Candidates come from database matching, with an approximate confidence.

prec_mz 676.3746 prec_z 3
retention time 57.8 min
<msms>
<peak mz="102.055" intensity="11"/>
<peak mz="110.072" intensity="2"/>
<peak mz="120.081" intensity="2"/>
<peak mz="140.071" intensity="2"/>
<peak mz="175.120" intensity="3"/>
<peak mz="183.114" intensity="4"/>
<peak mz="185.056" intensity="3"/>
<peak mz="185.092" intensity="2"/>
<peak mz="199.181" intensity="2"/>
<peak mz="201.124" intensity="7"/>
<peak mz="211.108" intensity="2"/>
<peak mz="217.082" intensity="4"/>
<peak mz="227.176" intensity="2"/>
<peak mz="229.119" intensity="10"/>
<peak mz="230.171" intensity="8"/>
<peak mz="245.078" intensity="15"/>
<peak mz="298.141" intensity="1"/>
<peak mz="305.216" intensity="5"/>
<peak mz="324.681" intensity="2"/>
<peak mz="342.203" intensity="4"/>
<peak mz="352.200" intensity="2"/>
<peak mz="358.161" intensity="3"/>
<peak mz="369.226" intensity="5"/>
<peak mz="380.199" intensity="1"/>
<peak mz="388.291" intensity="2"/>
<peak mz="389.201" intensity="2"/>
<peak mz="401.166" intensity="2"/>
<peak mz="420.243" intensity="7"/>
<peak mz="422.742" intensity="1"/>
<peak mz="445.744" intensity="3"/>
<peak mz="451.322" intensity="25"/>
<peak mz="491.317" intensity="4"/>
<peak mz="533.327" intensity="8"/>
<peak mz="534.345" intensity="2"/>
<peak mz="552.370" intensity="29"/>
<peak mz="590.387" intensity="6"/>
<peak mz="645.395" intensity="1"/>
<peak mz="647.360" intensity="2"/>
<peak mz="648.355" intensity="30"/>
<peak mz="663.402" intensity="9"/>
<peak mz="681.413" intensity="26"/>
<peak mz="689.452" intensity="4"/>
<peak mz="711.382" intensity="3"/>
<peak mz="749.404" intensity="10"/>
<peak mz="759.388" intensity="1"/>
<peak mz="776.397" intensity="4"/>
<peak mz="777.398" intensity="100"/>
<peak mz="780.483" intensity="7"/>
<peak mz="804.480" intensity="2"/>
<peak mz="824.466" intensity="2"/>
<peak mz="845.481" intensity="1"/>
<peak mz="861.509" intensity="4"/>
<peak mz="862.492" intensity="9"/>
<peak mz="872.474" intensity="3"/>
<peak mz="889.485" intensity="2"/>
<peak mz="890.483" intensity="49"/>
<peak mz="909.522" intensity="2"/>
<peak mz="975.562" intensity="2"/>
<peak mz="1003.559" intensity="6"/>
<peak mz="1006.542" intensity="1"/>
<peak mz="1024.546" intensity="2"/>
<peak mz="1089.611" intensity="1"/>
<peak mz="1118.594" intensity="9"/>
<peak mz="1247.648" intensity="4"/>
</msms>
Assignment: [TMTpro]-DLDELLDEVETK[TMTpro]
Match probability: 0.99
Modified residues: a TMTpro tag on the N-terminus and a TMTpro tag on K12 | Molecular formula: C76[13C]14H149N15[15N]4O32 | Theoretical neutral mass: 2026.0967 Da | Bonds covered: 11 of 11 | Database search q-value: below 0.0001 | Protein: Cilia- and flagella-associated protein 418 (Cfap418, Q3UJP5) | Residues: 4-15 | Neutral mass: 2026.102 Da
Fragment matches: 451.322 [y1], 552.370 [y2], 681.413 [y3], 780.483 [y4], 909.522 [y5], 1024.546 [y6], 420.243 [b1], 533.327 [b2], 648.355 [b3], 777.398 [b4], 890.483 [b5], 1003.559 [b6], 1118.594 [b7], 1247.648 [b8], 663.402 [y3-H2O], 1006.542 [y6-H2O], 759.388 [b4-H2O], 872.474 [b5-H2O], 749.404 [a4], 862.492 [a5], 199.181 [internal LL-CO], 201.124 [internal LD-CO], 217.082 [internal DE-CO], 227.176 [internal LL], 229.119 [internal LD], 245.078 [internal DE], 342.203 [internal LLD], 358.161 [internal LDE], 102.055 [E immonium], 305.216 [whole tag]

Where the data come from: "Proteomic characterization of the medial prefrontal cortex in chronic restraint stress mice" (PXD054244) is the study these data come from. Taxon: Mus musculus. Experimental condition: material: medial prefrontal cortex. Peptides were generated by digestion with trypsin. Acquisition instrument: Orbitrap Fusion Lumos.